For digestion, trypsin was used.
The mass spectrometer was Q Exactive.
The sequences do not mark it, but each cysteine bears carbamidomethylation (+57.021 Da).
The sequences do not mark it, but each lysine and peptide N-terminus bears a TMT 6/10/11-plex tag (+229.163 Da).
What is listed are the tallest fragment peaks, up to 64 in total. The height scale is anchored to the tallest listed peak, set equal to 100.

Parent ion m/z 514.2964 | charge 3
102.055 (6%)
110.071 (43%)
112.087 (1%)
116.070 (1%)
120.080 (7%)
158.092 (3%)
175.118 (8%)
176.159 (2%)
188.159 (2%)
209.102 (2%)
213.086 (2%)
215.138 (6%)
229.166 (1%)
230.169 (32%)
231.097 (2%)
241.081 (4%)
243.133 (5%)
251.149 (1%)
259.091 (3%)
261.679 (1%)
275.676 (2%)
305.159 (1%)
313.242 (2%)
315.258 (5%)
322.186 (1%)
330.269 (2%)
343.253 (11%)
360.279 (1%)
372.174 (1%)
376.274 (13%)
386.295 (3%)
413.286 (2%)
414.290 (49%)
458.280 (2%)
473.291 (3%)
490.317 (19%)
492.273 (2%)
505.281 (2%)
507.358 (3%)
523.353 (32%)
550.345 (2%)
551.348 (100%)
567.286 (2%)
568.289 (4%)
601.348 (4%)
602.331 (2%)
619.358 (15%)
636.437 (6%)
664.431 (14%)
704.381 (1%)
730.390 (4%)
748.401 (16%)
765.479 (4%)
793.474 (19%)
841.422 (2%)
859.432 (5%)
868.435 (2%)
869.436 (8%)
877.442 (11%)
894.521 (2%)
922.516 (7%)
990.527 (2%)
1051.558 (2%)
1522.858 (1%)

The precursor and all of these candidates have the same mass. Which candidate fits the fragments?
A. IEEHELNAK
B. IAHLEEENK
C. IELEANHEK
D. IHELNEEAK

Candidate B, IAHLEEENK.

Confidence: 99%
Marked peaks:
551.348,b3
414.290,b2
110.071,imm(H)
230.169,tag ion
523.353,a3
490.317,y2
793.474,b5
748.401,y4
619.358,y3
664.431,b4
376.274,y1
343.253,b1
877.442,y5
922.516,b6
636.437,a4
215.138,internal LE-28
102.055,imm(E)
859.432,y5-18
315.258,a1
243.133,internal LE
241.081,internal EE-18
730.390,y4-18
765.479,a5
601.348,y3-18
386.295,a2
473.291,y2-17
259.091,internal EE
231.097,internal EE-28
990.527,y6
1051.558,b7
602.331,y3-17
894.521,a6
209.102,internal AH
322.186,internal AHL
372.174,internal LEE
251.149,internal HL